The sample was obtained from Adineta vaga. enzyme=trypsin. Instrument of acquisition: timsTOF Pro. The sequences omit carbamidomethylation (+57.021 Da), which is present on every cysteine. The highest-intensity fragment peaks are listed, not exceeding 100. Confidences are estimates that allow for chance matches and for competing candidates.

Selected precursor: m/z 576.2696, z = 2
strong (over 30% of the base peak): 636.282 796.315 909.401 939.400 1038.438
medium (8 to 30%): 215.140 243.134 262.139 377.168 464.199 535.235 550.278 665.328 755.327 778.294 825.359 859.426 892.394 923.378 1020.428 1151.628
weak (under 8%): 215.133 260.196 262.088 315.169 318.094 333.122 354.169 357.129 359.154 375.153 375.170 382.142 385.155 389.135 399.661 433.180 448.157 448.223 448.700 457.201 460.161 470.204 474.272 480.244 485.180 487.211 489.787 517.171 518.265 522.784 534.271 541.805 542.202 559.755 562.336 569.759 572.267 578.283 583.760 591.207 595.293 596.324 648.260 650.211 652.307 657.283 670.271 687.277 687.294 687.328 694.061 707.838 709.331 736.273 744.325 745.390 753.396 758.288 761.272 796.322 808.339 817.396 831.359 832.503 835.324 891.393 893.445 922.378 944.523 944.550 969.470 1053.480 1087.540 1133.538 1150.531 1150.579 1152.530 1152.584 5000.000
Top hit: LEICTASDDK (confidence 99%)
Error: +6.1 ppm | Intensity explained: 53% | Measured neutral mass: 1150.525 Da | Order not fixed by the main ion series: D9-K10
Matched peaks:
- 796.315: y7+
- 909.401: y8+
- 636.282: y6+
- 1038.438: y9+
- 535.235: y5+
- 778.294: y7-H2O+
- 464.199: y4+
- 243.134: b2+
- 215.140: a2+
- 262.139: y2+
- 377.168: y3+
- 1020.428: y9-H2O+
- 892.394: y8-H2O+ iso1
- 891.393: y8-H2O+
- 375.153: int(TASD)
- 375.170: int(ICT)
- 318.094: int(SDD)
- 359.154: y3-H2O+
- 333.122: int(CTA)